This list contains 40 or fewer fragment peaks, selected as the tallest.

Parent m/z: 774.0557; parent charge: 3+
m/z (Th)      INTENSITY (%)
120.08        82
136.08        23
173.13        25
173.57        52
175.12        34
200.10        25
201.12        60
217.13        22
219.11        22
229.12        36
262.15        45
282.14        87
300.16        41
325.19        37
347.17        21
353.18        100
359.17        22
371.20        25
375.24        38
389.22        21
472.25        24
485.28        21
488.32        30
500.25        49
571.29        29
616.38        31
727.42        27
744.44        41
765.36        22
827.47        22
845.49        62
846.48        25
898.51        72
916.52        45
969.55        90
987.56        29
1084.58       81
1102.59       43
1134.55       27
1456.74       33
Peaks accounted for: none made
Call: no reliable match
Observed mass: 2319.145 Da

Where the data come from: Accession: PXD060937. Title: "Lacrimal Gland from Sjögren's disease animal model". Organism: Mus musculus. Proteins were subjected to digestion with trypsin. Recorded with HCD fragmentation (instrument: Orbitrap Fusion ETD).